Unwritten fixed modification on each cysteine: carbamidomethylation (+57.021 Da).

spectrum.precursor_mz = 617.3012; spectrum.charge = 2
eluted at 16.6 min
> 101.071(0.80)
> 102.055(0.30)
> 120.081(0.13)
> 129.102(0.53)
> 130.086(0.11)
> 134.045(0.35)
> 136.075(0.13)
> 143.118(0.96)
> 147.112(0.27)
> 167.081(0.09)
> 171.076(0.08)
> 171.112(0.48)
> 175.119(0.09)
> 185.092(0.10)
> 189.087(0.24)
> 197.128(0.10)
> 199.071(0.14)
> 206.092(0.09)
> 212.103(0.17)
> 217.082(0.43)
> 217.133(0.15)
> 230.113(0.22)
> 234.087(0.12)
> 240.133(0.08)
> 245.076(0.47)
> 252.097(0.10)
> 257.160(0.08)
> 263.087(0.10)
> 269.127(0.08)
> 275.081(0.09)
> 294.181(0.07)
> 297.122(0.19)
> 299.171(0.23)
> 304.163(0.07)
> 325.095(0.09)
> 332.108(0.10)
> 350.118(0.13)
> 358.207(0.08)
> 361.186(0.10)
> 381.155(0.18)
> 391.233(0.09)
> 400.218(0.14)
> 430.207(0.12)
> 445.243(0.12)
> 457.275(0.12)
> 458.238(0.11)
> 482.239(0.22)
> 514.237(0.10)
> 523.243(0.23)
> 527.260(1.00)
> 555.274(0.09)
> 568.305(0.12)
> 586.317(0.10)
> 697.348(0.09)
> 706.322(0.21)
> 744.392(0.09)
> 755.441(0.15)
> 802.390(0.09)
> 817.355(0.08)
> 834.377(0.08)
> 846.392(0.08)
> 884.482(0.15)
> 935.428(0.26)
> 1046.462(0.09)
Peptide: GLQTQKVESED
P(correct): 0.99
Modified residues: none
Calculated monoisotopic mass: 1232.5885 Da
Source protein: Large ribosomal subunit protein eL31 (LOC116308784, A0A6P8J5Y1)
Neutral mass: 1232.588 Da
Residues the ladder does not order: G1-L2, K6-V7
Annotation: 143.118 = a2, 101.071 = imm Q, 171.112 = b2, 245.076 = y2-H2O, 134.045 = y1, 102.055 = imm E, 935.428 = y8, 523.243 = y9-H2O^2, 299.171 = b3, 706.322 = y6, 884.482 = b8, 755.441 = b7, 400.218 = b4, 350.118 = y3, 457.275 = internal-TQKV, 263.087 = y2, 332.108 = y3-H2O, 1046.462 = y9-NH3, 817.355 = y7-NH3, 358.207 = internal-TQK, 834.377 = y7

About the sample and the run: The sample is from Actinia fragacea. Sample conditions: material: nematocysts; extract: SDT buffer protein extract, trypsin digest. The protein sample was treated with trypsin for digestion. The instrument was Q Exactive HF.